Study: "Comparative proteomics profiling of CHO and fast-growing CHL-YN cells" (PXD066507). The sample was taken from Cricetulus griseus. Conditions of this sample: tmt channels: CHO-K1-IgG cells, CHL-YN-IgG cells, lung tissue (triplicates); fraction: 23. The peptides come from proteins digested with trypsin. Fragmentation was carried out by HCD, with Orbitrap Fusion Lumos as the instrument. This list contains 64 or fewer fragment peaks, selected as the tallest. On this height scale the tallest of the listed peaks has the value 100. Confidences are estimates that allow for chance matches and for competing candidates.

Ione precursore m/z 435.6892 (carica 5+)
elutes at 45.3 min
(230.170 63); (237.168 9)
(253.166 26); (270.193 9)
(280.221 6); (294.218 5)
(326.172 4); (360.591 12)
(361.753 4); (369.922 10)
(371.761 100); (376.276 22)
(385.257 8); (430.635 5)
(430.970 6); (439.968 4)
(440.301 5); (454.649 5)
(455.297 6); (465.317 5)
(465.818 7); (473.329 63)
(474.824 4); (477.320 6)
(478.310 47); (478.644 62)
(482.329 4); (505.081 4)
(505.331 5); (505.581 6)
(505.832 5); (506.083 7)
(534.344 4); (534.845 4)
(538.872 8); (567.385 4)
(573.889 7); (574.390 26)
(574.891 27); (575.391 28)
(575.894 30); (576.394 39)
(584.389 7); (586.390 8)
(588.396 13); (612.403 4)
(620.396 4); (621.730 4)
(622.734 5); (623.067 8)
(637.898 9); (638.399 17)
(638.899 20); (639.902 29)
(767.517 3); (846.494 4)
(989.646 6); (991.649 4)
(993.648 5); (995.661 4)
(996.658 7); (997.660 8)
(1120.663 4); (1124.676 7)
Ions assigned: y1 376.276, y2 473.329, y2 2+ 237.168, y4 2+ 371.761, y7 2+ 534.344, b1 2+ 294.218, b3 3+ 369.922, b5 3+ 439.968, b6 3+ 478.310, y3-NH3 612.403, internal PLD 326.172, whole tag 230.170, b5 3+ isotope 440.301, b6 3+ isotope 478.644, y7 2+ isotope 534.845
Proposed sequence: [+229.1629]-K[+229.1629]YK[+229.1629]PLDLRPK[+229.1629]
How sure: 0.95
Close rivals: n/a
Modifications: a TMT 6/10/11-plex tag on the N-terminus, a TMT 6/10/11-plex tag on K1, a TMT 6/10/11-plex tag on K3 and a TMT 6/10/11-plex tag on K10
Molecular formula: C91[13C]16H180N20[15N]4O22
Explained intensity: 46%
Cleavages seen: 6 of 9
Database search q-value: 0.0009
Measured neutral mass: 2173.410 Da
Residues whose order the peaks leave open: Y2-K3, P4-L5, L7-R8